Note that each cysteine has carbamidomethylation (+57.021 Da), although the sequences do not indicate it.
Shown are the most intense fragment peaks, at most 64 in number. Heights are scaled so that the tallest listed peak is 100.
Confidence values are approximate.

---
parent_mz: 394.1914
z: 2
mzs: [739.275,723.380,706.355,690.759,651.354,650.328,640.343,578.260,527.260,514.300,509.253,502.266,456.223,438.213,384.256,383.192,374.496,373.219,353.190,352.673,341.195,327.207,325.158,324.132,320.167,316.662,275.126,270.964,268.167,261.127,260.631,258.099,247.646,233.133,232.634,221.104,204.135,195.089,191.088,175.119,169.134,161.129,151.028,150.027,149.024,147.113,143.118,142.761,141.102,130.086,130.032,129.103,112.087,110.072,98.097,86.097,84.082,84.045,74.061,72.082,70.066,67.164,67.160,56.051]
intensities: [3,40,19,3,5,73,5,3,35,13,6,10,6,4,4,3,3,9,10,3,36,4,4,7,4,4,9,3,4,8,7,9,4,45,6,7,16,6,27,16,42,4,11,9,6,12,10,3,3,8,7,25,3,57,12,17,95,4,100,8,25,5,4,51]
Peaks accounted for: 84.082 (imm(K-NH3)), 110.072 (imm(H)), 233.133 (a2), 341.195 (y3), 527.260 (y5), 129.103 (y1-H2O), 86.097 (imm(L/I)), 204.135 (y2), 147.113 (y1), 261.127 (b2), 130.086 (y1-NH3), 324.132 (internal ADH), 509.253 (y5-H2O), 456.223 (y4), 640.343 (y6), 268.167 (b3-CH4SO), 438.213 (y4-H2O), 383.192 (b4-CH4SO)
Possible peptides: {"M[Oxidation]LADHGK": 0.99}
Modifications: oxidation on M1
Theoretical neutral mass: 786.3694 Da
Mass error: -1.5 ppm
Explained intensity: 39%
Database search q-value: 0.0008
Protein: Coproheme decarboxylase (cld, A0ABY3YWL2)
Position in protein: 163-169
Stretches of unproven order: none

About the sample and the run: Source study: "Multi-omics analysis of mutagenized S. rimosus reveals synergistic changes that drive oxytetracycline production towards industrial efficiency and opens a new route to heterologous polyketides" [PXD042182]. The origin of the sample is Streptomyces rimosus subsp. rimosus. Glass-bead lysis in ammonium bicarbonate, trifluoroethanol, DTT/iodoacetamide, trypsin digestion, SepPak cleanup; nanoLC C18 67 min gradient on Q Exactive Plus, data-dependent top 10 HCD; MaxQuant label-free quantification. The sample: material: cells. Digestion of the proteins employed trypsin. Charge deconvolution was applied to those fragments whose charge was readable.